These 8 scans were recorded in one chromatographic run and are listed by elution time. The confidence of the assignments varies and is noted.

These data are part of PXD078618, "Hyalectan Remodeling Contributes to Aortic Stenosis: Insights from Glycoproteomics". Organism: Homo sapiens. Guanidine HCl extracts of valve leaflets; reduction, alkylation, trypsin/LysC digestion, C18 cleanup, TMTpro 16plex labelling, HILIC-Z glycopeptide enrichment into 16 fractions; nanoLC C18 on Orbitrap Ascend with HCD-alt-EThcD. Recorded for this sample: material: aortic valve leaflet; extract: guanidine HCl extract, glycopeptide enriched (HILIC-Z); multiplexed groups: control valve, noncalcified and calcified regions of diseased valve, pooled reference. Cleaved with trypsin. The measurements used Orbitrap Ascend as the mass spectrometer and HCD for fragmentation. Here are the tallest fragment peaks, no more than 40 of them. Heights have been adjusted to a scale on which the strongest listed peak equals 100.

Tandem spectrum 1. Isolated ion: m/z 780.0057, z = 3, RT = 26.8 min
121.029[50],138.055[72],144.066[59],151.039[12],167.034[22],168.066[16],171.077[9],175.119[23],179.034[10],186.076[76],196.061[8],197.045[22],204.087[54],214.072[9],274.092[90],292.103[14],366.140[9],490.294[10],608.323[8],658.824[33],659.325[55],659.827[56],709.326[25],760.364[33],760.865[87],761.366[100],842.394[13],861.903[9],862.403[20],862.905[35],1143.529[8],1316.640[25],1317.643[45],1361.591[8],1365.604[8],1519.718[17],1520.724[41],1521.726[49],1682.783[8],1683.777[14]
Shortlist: none found

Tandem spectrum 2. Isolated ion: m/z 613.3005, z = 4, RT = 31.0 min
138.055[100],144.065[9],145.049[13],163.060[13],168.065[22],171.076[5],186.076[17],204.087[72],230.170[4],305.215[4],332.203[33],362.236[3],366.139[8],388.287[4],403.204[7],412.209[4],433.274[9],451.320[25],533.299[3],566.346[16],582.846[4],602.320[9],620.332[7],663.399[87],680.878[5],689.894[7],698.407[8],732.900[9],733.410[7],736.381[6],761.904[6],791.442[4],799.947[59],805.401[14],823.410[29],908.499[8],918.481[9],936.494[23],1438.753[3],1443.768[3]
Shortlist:
- (tmtpro)-N(HexNAc2Hex4)NSIPDK(tmtpro) (90%)
Formula: C88[13C]14H170N14[15N]4O49; Precursor error: +0.6 ppm; Intensity explained: 72%; Backbone bonds with an ion: 5 of 6; Protein: Lactadherin (MFGE8, Q08431); Position in protein: 238-244; Residues the ladder does not order: N1-N2
Assignments: 138.055 HexNAc fragment oxonium; 663.399 y3; 204.087 HexNAc oxonium; 799.947 Y1^2+; 332.203 y3^2+; 451.320 y1; 168.065 HexNAc-2H2O oxonium; 186.076 HexNAc-H2O oxonium; 566.346 y2; 144.065 HexNAc fragment oxonium; 602.320 b3-H2O; 366.139 HexHexNAc oxonium; 698.407 Y0^2+; 620.332 b3; 733.410 b4; 305.215 intact tag; 533.299 b2

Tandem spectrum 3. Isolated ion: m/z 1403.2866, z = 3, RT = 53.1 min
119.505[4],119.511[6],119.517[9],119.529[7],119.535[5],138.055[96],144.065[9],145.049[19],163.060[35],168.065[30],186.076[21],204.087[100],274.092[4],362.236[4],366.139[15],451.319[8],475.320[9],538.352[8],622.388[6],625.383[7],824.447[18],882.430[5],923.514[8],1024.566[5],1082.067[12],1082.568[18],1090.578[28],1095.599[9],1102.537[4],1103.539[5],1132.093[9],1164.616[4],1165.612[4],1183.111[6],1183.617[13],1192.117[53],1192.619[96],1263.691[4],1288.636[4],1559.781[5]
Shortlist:
- (tmtpro)-GIFSDVTASVC(cam)NSSK(tmtpro), glycosylated (about 2027 Da of glycan, composition uncertain), taking the precursor as the M+1 isotope peak (90%)
Assignments: 204.087 HexNAc oxonium; 138.055 HexNAc fragment oxonium; 1192.619 Y1^2+ isotope; 1192.117 Y1^2+; 168.065 HexNAc-2H2O oxonium; 1090.578 Y0^2+; 186.076 HexNAc-H2O oxonium; 824.447 b5; 366.139 HexHexNAc oxonium; 1095.599 b8; 144.065 HexNAc fragment oxonium; 475.320 b2; 923.514 b6; 451.319 y1; 538.352 y2; 625.383 y3; 622.388 b3; 1024.566 b7; 882.430 y5-NH3; 1263.691 b10-H2O; 362.236 b1; 1165.612 b9-H2O isotope; 1164.616 b9-H2O

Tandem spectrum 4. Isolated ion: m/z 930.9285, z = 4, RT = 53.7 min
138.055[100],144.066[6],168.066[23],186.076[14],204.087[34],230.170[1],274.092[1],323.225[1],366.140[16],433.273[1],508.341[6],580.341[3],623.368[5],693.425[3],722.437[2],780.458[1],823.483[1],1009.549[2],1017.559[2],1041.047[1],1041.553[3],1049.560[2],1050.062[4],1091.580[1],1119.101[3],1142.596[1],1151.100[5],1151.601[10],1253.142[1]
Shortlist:
- (tmtpro)-GAFISN(HexNAc4Hex5)FSM(ox)TVDGK(tmtpro) (90%)
Formula: C143[13C]14H252N22[15N]4O73S; Precursor error: -0.8 ppm; Intensity explained: 93%; Backbone bonds with an ion: 8 of 13; Protein: Inter-alpha-trypsin inhibitor heavy chain H2 (ITIH2, P19823); Position in protein: 113-126; Residues the ladder does not order: G1-A2, N6-M9, G13-K14
Assignments: 138.055 HexNAc fragment oxonium; 204.087 HexNAc oxonium; 168.066 HexNAc-2H2O oxonium; 366.140 HexHexNAc oxonium; 186.076 HexNAc-H2O oxonium; 1151.601 Y1^2+ isotope; 508.341 y2; 144.066 HexNAc fragment oxonium; 623.368 y3; 1151.100 Y1^2+; 1050.062 Y0^2+ isotope; 693.425 b4; 580.341 b3; 1049.560 Y0^2+; 722.437 y4; 823.483 y5; 780.458 b5; 433.273 b2

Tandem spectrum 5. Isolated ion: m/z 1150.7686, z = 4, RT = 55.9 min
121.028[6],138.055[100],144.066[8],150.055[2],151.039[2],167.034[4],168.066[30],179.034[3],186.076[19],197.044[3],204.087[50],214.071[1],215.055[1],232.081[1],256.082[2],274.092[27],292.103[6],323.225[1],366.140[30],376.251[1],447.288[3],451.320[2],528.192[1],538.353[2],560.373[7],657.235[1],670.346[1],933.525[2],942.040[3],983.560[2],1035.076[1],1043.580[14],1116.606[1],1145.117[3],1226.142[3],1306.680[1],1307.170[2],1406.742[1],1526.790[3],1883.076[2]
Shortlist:
- (tmtpro)-AAIPSALDTN(HexNAc5Hex6Fuc1NeuAc2)SSK(tmtpro) picked at isotope +1 (90%)
Formula: C173[13C]14H310N24[15N]4O102; Intensity explained: 90%; Backbone bonds with an ion: 5 of 12; Protein: Galectin-3-binding protein (LGALS3BP, Q08380); Position in protein: 542-554; Residues the ladder does not order: P4-S11
Assignments: 138.055 HexNAc fragment oxonium; 204.087 HexNAc oxonium; 168.066 HexNAc-2H2O oxonium; 366.140 HexHexNAc oxonium; 274.092 NeuAc-H2O oxonium; 186.076 HexNAc-H2O oxonium; 1043.580 Y1^2+; 144.066 HexNAc fragment oxonium; 560.373 b3; 292.103 NeuAc oxonium; 447.288 b2; 942.040 Y0^2+; 1226.142 Y3^2+; 1145.117 Y2^2+; 451.320 y1; 1883.076 Y0; 1307.170 Y4^2+; 538.353 y2; 528.192 Hex2HexNAc oxonium; 657.235 HexHexNAcNeuAc oxonium; 1116.606 Y1+Fuc^2+; 376.251 b1; 1306.680 y10-NH3

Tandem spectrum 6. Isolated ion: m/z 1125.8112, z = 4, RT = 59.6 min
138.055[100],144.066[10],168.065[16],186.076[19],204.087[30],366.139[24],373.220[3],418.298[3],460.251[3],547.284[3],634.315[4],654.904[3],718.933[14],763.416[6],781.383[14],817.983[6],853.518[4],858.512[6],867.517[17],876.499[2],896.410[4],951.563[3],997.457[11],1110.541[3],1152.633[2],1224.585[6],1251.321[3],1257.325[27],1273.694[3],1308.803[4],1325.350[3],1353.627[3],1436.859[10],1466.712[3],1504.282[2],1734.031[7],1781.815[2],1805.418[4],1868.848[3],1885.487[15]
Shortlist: not identified

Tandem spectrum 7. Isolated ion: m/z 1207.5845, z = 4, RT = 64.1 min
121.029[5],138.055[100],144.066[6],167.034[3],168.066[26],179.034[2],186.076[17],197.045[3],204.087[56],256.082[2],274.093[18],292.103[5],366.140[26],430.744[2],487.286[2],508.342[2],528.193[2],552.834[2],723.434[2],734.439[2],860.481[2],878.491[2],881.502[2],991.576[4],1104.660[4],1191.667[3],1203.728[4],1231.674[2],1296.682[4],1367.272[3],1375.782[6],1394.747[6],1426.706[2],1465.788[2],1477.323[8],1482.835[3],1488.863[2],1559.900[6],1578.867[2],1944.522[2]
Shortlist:
- (tmtpro)-SLTQGSLIVGDLAPVN(HexNAc4Hex6NeuAc1)GTSQGK(tmtpro) picked at isotope +1 (90%)
Formula: C186[13C]14H335N33[15N]4O97; Intensity explained: 88%; Backbone bonds with an ion: 11 of 21; Protein: Basement membrane-specific heparan sulfate proteoglycan core protein (HSPG2, P98160); Position in protein: 3765-3786; Residues the ladder does not order: S1-Q4, G5-S6, G10-D11, P14-N16, G17-T18, S19-Q20, G21-K22
Assignments: 138.055 HexNAc fragment oxonium; 204.087 HexNAc oxonium; 168.066 HexNAc-2H2O oxonium; 366.140 HexHexNAc oxonium; 274.093 NeuAc-H2O oxonium; 186.076 HexNAc-H2O oxonium; 1477.323 Y1^2+; 1375.782 b11; 144.066 HexNAc fragment oxonium; 1559.900 b13; 292.103 NeuAc oxonium; 991.576 b7; 1104.660 b8; 1203.728 b9; 1191.667 y9; 878.491 b6; 508.342 y2; 528.193 Hex2HexNAc oxonium; 1488.863 b12; 860.481 b6-H2O; 881.502 y6; 734.439 b4; 723.434 y4; 1578.867 Y2^2+

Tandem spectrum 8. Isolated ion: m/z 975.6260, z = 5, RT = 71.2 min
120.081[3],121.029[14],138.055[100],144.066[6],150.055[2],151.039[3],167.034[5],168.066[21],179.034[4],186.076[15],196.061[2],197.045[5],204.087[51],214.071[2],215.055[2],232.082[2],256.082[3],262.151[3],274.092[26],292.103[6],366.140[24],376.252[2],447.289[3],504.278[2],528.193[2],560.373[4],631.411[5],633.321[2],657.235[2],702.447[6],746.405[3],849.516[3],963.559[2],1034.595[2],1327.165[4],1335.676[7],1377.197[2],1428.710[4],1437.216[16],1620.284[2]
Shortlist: no reliable match